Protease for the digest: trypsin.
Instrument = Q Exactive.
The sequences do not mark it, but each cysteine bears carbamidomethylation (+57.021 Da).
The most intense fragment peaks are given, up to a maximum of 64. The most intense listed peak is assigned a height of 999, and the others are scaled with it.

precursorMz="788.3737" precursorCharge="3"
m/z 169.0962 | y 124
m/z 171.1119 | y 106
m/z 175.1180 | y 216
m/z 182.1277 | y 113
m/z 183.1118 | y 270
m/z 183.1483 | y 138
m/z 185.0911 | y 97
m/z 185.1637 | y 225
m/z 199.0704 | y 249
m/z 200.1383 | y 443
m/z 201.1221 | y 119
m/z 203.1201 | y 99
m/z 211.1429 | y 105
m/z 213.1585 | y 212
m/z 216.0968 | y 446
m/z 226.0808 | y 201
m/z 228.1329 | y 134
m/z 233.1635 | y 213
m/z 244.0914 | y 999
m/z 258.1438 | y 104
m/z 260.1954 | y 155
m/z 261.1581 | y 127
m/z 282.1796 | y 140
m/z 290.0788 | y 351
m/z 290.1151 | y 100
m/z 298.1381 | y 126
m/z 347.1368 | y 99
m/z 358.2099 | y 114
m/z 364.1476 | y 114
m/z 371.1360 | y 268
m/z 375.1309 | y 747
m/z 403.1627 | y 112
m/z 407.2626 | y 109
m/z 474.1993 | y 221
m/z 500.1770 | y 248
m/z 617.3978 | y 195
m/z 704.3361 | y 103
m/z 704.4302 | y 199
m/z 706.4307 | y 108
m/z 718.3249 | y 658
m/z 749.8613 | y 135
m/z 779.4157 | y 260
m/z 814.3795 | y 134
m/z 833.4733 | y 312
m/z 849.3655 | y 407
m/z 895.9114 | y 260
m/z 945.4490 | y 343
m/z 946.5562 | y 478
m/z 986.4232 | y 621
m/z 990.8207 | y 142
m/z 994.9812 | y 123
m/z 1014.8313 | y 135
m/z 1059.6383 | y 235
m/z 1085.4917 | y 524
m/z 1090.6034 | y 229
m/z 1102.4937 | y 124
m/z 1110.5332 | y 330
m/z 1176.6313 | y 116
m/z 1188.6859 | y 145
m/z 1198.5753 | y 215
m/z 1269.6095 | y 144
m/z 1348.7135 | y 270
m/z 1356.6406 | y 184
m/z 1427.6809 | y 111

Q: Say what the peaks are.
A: 175.1180 [y1 +R], 718.3249 [y6], 849.3655 [y7 +M], 986.4232 [y8 +H], 1085.4917 [y9 +V], 1198.5753 [y10 +I], 1269.6095 [y11 +A], 1356.6406 [y12 +S], 1427.6809 [y13 +A], 749.8613 [y14++ +A], 814.3795 [y15++ +E], 895.9114 [y16++ +Y], 945.4490 [y17++ +V], 994.9812 [y18++ +V], 244.0914 [b2 +NE], 375.1309 [b3 +M], 474.1993 [b4 +V], 226.0808 [b2-H2O], 216.0968 [a2], 347.1368 [a3], 185.1637 [int IV-CO], 213.1585 [int IV], 364.1476 [int YEA]

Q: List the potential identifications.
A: NEMVVYEAASAIVHMPNCTAR
Match confidence: fairly high

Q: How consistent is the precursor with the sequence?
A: theoretical_mz=788.3695; error=+5.3 ppm.

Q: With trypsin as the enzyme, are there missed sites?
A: Missed cleavages: none.

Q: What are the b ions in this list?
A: b2, b3 and b4.

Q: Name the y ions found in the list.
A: y1, y6, y7, y8, y9, y10, y11, y12, y13, y14, y15, y16, y17 and y18.